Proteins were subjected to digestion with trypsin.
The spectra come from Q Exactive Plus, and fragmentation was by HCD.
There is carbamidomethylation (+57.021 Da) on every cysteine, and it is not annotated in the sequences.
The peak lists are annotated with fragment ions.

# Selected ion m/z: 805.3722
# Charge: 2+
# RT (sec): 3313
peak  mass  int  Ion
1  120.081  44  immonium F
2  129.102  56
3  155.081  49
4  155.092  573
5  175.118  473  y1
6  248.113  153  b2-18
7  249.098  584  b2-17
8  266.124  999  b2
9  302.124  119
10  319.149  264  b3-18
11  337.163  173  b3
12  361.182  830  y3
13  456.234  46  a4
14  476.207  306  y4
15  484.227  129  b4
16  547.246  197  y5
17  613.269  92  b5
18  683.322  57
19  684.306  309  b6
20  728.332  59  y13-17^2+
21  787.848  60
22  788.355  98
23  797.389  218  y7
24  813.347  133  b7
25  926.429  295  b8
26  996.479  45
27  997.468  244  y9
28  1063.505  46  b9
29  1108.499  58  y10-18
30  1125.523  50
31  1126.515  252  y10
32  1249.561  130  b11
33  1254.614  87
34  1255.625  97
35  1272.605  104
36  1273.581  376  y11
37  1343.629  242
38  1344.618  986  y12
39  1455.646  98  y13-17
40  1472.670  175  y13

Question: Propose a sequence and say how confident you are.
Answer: HQAFEAELHAN[Deamidated]ADR
Reliability: 0.99

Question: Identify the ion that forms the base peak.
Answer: The signal at m/z 266.124 corresponds to b2, namely the first 2 residues (HQ), charge 1+.

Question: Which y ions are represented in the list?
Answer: y1, y3, y4, y5, y7, y9, y10, y11, y12 and y13.

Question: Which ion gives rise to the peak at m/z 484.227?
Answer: At m/z 484.227: b4, corresponding to the first 4 residues (HQAF), charge 1+.